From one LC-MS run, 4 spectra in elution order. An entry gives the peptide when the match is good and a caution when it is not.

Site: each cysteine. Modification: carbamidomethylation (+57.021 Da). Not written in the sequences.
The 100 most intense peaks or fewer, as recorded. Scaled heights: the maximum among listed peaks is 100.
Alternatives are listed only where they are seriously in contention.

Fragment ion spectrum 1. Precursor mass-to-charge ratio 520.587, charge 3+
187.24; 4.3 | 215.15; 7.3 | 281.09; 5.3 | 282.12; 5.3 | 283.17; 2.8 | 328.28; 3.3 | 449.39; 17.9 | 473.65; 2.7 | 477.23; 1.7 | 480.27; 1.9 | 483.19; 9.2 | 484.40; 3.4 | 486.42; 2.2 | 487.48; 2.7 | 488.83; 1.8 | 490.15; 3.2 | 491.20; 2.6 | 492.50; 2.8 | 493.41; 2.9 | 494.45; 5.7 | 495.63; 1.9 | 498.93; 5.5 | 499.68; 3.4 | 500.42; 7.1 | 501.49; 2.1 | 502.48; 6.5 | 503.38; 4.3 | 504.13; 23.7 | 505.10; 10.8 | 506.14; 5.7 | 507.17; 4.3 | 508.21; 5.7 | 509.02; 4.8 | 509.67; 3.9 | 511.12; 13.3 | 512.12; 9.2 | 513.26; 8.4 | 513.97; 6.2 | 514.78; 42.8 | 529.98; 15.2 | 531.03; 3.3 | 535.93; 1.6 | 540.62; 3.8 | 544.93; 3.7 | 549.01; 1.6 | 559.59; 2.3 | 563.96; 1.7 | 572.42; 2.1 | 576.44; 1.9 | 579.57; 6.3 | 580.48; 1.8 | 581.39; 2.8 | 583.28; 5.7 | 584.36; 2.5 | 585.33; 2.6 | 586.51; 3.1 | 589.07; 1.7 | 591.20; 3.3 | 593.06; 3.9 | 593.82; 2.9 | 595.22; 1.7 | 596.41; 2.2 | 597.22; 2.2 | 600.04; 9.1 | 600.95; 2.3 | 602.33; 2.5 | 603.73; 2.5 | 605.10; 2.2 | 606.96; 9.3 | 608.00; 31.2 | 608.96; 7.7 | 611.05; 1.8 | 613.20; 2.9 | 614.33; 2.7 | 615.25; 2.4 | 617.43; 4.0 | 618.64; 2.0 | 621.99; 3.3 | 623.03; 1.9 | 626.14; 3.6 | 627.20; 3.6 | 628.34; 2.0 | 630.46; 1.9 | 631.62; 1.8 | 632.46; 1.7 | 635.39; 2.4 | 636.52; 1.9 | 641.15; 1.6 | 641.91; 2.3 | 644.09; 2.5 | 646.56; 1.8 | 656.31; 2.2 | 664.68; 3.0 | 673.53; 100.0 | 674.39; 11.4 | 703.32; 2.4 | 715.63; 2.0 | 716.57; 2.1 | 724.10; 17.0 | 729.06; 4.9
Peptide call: unknown

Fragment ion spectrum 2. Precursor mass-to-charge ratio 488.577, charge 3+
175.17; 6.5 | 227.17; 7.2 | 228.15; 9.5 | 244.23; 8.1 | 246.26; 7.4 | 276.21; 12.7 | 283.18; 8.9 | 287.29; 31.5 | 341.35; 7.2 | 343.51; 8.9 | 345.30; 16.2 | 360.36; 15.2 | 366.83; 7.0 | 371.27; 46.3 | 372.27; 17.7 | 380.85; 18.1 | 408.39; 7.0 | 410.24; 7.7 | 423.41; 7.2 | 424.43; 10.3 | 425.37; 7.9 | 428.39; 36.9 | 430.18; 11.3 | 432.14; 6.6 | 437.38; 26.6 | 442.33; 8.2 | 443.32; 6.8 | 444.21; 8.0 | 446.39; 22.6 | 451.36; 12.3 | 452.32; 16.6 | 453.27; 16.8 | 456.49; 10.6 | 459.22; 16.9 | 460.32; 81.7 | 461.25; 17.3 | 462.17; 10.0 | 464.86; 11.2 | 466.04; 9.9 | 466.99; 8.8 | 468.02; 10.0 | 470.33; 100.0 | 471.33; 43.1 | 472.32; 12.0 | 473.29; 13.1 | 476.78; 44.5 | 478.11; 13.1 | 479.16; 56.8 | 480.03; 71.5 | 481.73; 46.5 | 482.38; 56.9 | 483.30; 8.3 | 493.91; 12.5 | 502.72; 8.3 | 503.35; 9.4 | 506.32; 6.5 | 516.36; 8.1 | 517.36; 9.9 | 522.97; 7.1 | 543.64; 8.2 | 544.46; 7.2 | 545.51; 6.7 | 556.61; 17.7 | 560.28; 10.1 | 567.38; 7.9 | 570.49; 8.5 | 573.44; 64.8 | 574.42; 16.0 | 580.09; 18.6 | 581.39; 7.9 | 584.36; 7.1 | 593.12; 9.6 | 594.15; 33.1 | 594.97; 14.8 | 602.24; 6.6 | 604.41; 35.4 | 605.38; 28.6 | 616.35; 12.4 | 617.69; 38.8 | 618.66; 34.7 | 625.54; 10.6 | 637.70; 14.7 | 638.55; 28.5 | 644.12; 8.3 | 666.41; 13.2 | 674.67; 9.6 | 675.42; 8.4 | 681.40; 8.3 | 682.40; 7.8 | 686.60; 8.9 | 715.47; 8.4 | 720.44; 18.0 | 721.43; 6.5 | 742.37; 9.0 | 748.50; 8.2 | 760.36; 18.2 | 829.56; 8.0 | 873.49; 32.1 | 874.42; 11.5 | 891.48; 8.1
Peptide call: EM[+15.9949]DRETLIDVAR (0.90)
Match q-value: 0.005
Assigned peaks:
460.32	y4
573.44	y5
594.15	y10(2+)
287.29	y5(2+)
446.39	b7(2+)
461.25	y4 iso1
345.30	y3
574.42	y5 iso1
560.28	b9(2+)
228.15	y2-H2O
502.72	b8(2+)
891.48	b7
246.26	y2
175.17	y1

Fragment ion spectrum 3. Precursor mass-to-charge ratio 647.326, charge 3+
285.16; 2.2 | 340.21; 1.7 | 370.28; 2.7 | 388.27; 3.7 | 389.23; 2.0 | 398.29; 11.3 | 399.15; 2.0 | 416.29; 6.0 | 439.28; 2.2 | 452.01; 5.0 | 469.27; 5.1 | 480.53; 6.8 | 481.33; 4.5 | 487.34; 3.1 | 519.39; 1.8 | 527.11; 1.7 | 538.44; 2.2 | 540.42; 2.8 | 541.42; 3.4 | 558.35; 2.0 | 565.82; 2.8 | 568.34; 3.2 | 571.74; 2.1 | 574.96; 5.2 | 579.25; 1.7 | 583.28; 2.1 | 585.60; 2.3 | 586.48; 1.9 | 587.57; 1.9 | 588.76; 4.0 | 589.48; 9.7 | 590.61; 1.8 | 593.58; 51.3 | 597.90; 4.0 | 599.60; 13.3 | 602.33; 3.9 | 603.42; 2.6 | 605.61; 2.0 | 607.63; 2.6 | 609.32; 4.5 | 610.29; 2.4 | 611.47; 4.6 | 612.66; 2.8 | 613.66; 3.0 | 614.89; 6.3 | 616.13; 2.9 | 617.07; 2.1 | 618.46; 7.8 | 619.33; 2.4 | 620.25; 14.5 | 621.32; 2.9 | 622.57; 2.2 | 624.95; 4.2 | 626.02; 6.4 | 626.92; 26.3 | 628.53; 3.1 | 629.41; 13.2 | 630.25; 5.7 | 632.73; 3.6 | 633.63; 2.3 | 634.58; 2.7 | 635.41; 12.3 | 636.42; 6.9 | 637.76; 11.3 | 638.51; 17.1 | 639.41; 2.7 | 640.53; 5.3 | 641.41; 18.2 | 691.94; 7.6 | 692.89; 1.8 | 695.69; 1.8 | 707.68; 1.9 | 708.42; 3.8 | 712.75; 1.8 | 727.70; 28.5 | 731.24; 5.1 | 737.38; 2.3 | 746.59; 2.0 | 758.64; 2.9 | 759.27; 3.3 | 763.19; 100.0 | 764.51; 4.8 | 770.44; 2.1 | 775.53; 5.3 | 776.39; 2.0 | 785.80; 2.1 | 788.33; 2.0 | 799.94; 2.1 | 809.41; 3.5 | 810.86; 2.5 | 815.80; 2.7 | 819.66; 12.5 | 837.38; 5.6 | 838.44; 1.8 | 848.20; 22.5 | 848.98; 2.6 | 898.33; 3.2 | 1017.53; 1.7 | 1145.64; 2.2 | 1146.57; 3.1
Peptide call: unassigned

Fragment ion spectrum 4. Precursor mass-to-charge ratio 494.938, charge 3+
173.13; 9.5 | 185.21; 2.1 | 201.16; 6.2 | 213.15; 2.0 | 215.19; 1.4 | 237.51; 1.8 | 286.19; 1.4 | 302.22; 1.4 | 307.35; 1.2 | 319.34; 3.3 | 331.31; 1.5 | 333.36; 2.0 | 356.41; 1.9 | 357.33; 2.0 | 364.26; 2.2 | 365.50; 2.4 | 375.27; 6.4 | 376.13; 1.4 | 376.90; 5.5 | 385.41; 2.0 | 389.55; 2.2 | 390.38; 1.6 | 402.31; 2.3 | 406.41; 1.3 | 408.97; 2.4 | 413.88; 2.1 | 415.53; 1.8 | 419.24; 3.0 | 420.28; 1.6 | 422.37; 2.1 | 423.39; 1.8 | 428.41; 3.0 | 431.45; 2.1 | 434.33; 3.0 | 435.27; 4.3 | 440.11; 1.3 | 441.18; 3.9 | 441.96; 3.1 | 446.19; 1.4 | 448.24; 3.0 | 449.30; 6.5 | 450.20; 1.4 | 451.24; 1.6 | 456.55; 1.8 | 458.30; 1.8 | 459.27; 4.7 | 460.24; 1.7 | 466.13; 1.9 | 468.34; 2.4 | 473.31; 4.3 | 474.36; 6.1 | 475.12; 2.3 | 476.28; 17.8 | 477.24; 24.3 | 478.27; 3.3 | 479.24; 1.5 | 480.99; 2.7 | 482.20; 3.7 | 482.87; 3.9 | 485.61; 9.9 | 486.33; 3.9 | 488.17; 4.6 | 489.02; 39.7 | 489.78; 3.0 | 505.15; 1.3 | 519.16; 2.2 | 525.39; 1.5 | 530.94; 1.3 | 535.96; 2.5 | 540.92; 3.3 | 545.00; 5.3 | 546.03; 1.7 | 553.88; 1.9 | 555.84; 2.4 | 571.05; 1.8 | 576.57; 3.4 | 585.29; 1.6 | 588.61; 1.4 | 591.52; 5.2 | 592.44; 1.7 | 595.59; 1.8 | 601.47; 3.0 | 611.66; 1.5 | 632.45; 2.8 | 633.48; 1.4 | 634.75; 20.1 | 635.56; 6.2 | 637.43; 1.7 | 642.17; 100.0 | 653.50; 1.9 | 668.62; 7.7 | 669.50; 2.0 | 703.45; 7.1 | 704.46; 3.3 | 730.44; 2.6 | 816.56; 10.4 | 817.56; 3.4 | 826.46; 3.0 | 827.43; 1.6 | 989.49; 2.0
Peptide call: not identified

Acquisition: The sample derives from Equus caballus. Protease for the digest: trypsin. Acquisition was done on Orbitrap Fusion. Fragment m/z values are accurate only to about 0.5.